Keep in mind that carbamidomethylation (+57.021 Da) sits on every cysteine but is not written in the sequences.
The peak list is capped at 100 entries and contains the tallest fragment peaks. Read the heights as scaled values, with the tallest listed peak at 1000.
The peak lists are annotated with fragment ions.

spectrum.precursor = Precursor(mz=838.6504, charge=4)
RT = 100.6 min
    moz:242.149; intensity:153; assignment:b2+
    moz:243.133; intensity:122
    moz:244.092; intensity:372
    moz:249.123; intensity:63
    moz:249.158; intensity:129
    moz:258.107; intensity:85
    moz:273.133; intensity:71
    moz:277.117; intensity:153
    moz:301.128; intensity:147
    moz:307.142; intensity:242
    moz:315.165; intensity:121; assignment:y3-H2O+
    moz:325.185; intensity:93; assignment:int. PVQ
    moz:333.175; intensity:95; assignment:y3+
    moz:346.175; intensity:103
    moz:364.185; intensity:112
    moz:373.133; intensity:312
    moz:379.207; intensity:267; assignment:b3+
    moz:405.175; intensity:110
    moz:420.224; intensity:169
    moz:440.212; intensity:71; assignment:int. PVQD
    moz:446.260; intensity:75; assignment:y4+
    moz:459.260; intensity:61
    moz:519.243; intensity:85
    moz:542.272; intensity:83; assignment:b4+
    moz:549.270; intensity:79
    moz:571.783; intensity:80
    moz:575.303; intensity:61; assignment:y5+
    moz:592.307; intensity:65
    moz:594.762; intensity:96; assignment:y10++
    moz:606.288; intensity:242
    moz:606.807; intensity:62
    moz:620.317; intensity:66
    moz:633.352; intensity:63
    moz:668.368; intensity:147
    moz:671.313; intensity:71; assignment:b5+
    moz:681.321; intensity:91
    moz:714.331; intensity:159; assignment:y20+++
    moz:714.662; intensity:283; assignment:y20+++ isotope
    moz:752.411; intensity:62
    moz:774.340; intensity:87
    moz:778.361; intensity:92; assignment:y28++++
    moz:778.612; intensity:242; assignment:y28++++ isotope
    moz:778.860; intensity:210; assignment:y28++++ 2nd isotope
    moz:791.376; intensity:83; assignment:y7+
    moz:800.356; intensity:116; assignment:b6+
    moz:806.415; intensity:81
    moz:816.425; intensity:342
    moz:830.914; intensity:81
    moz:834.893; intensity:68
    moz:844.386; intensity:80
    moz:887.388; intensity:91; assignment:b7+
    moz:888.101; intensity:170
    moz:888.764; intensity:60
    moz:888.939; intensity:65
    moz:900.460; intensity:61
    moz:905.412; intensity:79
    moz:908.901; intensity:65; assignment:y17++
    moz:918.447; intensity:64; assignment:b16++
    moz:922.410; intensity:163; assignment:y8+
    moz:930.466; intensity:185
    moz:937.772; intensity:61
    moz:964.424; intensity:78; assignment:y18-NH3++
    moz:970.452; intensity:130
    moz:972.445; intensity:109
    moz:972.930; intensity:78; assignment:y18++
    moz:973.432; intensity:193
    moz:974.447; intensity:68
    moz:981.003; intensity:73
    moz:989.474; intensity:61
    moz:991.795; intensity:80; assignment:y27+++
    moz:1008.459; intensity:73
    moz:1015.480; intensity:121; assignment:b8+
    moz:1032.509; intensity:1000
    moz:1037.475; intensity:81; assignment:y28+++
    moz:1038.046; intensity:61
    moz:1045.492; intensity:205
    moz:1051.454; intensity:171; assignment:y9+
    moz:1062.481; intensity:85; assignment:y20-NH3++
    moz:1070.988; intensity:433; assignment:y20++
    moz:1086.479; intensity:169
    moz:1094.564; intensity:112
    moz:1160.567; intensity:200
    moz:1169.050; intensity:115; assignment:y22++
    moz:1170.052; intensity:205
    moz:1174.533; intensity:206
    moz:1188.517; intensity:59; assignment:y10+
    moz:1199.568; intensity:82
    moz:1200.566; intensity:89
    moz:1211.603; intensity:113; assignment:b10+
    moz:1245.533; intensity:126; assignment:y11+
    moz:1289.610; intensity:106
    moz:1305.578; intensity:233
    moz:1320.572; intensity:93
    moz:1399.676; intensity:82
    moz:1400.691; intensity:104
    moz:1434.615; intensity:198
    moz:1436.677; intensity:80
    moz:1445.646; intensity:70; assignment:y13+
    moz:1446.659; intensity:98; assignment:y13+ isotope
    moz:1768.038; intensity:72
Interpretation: LQHYEESKPVPVQDNAASLGHEMSEELEGK
Match probability: 0.99
Mods: none | Elemental formula: C143H223N39O52S | Monoisotopic mass: 3350.5725 Da | Mass error: -0.0 ppm | Matched intensity: 34% | Backbone bonds with an ion: 20 of 29 | From protein: MAGUK p55 scaffold protein 7a (MPP7, A0A671YN75) | Protein positions: 57-86 | Precursor neutral mass: 3350.572 Da | Order not shown by the fragments: L1-Q2, P9-V10, P11-V12, D14-A16, S18-L19, S24-E25, E28-K30

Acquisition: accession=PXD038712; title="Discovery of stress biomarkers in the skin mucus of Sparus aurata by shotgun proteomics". The sample derives from Sparus aurata. Sample details: material: skin mucus; treatment: hypoxia. The digesting enzyme was trypsin. Acquisition instrument: Q Exactive.